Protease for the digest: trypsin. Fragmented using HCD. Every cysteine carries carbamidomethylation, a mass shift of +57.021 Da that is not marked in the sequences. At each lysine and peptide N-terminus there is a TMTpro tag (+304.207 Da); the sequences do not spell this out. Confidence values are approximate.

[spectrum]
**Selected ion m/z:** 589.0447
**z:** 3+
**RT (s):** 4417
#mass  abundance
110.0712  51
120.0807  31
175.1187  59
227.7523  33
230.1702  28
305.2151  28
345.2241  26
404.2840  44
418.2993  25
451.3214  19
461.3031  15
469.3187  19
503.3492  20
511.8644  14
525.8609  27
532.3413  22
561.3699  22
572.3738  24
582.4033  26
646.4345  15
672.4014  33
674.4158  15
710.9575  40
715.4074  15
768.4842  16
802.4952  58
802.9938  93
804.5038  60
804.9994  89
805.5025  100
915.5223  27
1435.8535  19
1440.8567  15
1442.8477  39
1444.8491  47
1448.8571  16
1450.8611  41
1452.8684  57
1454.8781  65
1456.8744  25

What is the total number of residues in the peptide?
Number of residues: 10.

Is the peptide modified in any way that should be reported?
No, none.

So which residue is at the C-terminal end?
Arginine (R)

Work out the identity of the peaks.
y1 +R at 175.1187; y3 +VA at 345.2241; y6 +IQE at 715.4074; y8 +SI at 915.5223; y9 2+ +K at 674.4158; b1 +L at 418.2993; b3 2+ +KS at 469.3187; b4 2+ +I at 525.8609; b5 2+ +I at 582.4033; b6 2+ +Q at 646.4345; b7 2+ +E at 710.9575; whole tag at 305.2151

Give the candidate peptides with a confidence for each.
{"LKSIIQEVAR": "high, 99%"}